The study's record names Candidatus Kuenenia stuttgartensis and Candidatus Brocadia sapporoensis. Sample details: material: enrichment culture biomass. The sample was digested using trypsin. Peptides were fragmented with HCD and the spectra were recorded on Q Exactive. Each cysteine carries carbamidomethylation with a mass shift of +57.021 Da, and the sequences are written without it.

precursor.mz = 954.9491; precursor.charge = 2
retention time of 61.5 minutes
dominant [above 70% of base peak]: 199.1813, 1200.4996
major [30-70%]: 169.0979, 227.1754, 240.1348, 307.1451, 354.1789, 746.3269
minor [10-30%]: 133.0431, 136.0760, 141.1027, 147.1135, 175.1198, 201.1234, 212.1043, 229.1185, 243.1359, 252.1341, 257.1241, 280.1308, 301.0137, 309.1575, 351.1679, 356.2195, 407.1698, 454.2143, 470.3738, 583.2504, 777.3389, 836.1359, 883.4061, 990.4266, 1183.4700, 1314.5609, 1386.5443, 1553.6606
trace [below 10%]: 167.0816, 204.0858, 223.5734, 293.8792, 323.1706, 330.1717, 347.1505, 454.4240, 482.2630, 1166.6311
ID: LIEPAANPNNEYEFCK
Confidence in the match: secure
Mods: only the fixed ones; Calculated mass: 1907.8724 Da; Bond coverage: 9 of 15; Measured neutral mass: 1907.884 Da
Assignments:
immonium C(cam) 133.0431
immonium Y 136.0760
int(PA-CO) 141.1027
y(1)+ 147.1135
int(PA) 169.0979
a(2)+ 199.1813
int(NP) 212.1043
b(2)+ 227.1754
int(PAA) 240.1348
int(IE) 243.1359
int(AAN) 257.1241
y(2)+ 307.1451
int(PAAN) 354.1789
b(3)+ 356.2195
y(3)+ 454.2143
y(4)+ 583.2504
y(5)+ 746.3269
y(13)++ 777.3389
y(9)-NH3+ 1183.4700
y(9)+ 1200.4996
y(10)+ 1314.5609
y(13)+ 1553.6606